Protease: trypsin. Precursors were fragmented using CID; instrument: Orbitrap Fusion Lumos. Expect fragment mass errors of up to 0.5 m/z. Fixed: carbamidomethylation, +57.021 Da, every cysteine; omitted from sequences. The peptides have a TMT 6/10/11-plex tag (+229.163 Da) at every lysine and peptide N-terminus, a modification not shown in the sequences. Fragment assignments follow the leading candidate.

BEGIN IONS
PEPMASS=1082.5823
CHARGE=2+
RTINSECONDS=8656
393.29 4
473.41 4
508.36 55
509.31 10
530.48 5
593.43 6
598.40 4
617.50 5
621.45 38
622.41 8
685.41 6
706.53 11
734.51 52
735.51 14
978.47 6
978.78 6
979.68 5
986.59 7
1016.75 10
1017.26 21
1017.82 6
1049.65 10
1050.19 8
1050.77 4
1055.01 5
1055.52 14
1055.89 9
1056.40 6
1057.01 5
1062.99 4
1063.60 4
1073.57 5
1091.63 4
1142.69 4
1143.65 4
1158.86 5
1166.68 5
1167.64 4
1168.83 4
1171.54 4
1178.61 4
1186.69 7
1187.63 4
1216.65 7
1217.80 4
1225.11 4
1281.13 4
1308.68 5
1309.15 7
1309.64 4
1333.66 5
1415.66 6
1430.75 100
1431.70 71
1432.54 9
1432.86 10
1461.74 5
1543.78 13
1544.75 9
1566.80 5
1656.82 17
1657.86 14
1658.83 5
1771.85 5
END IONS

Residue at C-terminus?
That is arginine (R).

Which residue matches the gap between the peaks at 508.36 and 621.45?
The gap comes to 113.09. The residue that fits is leucine or isoleucine (L/I), residue mass 113.08.

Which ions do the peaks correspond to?
598.40 [y4], 685.41 [y5 +S], 986.59 [y8 +STI], 1186.69 [y10 +LS], 1333.66 [y11 +F], 1430.75 [y12 +P], 1543.78 [y13 +L], 1656.82 [y14 +L], 393.29 [b1 +Y], 508.36 [b2 +D], 621.45 [b3 +L], 734.51 [b4 +L], 978.47 [b6 +PF], 1091.63 [b7 +L], 1178.61 [b8 +S], 1566.80 [b12], 1055.52 [y9-H2O], 593.43 [a3], 706.53 [a4], 509.31 [b2 13C], 622.41 [b3 13C], 735.51 [b4 13C], 1187.63 [y10 13C], 1431.70 [y12 13C], 1544.75 [y13 13C], 1657.86 [y14 13C]

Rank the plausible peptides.
YDLLPFLSSTISPYYR [0.99]

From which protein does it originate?
Alpha-crystallin A chain (CRYAA, P02489, Homo sapiens), residues 34 to 49 (other genes whose proteins hold it: 1).